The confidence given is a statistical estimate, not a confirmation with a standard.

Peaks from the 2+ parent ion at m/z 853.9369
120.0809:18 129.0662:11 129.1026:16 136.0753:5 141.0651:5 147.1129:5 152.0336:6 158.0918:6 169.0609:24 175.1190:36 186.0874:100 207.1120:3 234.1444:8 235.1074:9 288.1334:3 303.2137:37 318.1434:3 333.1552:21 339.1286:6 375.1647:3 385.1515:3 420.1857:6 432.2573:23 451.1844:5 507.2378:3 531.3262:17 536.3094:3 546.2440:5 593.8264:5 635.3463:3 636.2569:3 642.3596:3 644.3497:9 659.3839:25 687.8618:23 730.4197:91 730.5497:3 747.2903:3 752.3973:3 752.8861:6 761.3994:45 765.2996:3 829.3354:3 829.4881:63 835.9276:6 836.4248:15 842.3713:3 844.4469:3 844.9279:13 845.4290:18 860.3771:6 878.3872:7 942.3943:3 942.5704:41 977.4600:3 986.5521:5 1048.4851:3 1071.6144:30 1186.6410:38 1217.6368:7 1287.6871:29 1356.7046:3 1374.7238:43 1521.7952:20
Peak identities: 175.1190 (y1 +R) | 303.2137 (y2 +K) | 432.2573 (y3 +E) | 531.3262 (y4 +V) | 659.3839 (y5 +Q) | 730.4197 (y6 +A) | 829.4881 (y7 +V) | 942.5704 (y8 +L) | 1071.6144 (y9 +E) | 536.3094 (y9²⁺) | 1186.6410 (y10 +D) | 593.8264 (y10²⁺) | 1287.6871 (y11 +T) | 644.3497 (y11²⁺) | 1374.7238 (y12 +S) | 687.8618 (y12²⁺) | 1521.7952 (y13 +F) | 761.3994 (y13²⁺) | 186.0874 (b2 +GQ) | 333.1552 (b3 +F) | 420.1857 (b4 +S) | 636.2569 (b6 +TD) | 765.2996 (b7 +E) | 878.3872 (b8 +L) | 977.4600 (b9 +V) | 1048.4851 (b10 +A) | 642.3596 (y5-NH3) | 635.3463 (y11-H2O²⁺) | 1356.7046 (y12-H2O) | 752.3973 (y13-H2O²⁺) | 752.8861 (y13-NH3²⁺) | 169.0609 (b2-NH3) | 747.2903 (b7-H2O) | 860.3771 (b8-H2O) | 158.0918 (a2) | 844.9279 (precursor-H2O²⁺) | 845.4290 (precursor-NH3²⁺) | 207.1120 (int FS-CO) | 235.1074 (int FS) | 451.1844 (int FSTD) | 120.0809 (F immonium)
Best hit: GQFSTDELVAQVEKR
Probability correct: 99%
Other contenders: none in contention
PTMs: none
Molecular formula: C73H119N21O26
Monoisotopic mass: 1705.8635 Da
Precursor error: -2.5 ppm
Share of listed intensity explained: 87%
Bonds covered: 13 of 14
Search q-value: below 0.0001
Source protein: Clathrin heavy chain (NEMVEDRAFT_v1g163153, A7RVC0)
Organism: Nematostella vectensis
Measured neutral mass: 1705.859 Da

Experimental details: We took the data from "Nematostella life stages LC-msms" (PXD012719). The sample was sourced from Nematostella vectensis. Digestion enzyme: trypsin. Recorded with HCD fragmentation (instrument: Q Exactive).